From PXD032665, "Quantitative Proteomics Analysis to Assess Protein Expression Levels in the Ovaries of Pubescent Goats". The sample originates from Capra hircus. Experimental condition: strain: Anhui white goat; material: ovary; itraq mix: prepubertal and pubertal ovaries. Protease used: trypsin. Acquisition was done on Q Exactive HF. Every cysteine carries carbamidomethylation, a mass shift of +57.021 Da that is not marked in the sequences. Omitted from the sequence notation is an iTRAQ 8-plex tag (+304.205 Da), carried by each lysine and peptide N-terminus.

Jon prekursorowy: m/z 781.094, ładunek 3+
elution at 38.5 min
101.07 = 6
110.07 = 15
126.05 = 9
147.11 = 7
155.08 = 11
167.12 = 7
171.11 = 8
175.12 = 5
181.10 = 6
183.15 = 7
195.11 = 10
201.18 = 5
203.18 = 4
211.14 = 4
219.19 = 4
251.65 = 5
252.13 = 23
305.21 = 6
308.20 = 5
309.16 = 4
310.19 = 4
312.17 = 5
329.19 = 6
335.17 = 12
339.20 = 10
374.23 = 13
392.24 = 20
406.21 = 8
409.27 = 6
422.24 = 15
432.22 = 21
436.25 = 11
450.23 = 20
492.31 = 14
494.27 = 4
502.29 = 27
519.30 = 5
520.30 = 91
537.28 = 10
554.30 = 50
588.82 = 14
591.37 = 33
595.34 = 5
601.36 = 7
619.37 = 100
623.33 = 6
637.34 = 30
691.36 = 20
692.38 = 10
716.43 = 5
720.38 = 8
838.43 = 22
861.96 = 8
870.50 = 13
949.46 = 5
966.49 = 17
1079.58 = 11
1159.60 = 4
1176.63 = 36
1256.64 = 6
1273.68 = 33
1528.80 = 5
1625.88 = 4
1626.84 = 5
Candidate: SQVPPGPTPPLQFHPQGPR, high
Mods: only the fixed ones; Theoretical neutral mass: 2340.2646 Da; Matched intensity: 84%; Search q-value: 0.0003; Order not fixed by the main ion series: P7-T8, P15-Q16, G17-P18
What each peak is:
101.07  imm(Q)
110.07  imm(H)
155.08  internal PG
167.12  internal PP-CO
175.12  y1
183.15  internal PL-CO
195.11  internal PP
211.14  internal PL
252.13  internal PPG
305.21  tag ion
308.20  internal PPL
312.17  y3-NH3
329.19  y3
339.20  internal PLQ
392.24  b1
422.24  internal QVPP
436.25  internal PPLQ
450.23  internal PPGPT
492.31  a2
502.29  b2-H2O
520.30  b2
537.28  y5-NH3
554.30  y5
588.82  y10++
591.37  a3
601.36  b3-H2O
619.37  b3
623.33  internal PLQFH
637.34  y11++
691.36  y6
716.43  b4
720.38  internal PPLQFH
838.43  y7
861.96  y16++
870.50  b6
949.46  y8-NH3
966.49  y8
1079.58  y9
1159.60  y10-NH3
1176.63  y10
1256.64  y11-NH3
1273.68  y11
1528.80  y14